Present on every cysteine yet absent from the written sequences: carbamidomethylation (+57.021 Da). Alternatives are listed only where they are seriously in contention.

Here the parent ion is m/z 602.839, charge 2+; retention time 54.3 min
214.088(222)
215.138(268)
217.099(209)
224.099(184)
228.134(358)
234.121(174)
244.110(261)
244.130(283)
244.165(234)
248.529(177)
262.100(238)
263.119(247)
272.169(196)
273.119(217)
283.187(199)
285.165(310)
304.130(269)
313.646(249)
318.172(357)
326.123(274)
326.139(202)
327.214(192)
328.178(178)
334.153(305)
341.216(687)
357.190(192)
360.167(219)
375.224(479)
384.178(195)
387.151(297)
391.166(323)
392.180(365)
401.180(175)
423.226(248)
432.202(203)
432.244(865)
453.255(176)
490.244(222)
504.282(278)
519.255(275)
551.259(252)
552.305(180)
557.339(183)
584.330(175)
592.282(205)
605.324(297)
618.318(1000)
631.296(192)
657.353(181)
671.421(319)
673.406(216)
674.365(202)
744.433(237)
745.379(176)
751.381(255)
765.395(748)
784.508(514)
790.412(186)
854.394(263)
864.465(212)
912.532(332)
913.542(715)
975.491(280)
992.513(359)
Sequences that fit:
#1 IVQVFWGLDK (confidence 99%)
PTMs: none
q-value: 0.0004
Peaks accounted for:
244.130 → y2-H2O
341.216 → b3
357.190 → int(WGL)
375.224 → y3
432.244 → y4
490.244 → int(VFWG)
618.318 → y5
765.395 → y6
864.465 → y7
975.491 → y8-NH3
992.513 → y8

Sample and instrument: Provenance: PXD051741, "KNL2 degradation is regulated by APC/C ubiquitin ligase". The sample was sourced from Arabidopsis thaliana. For digestion, trypsin was used. Run on maXis.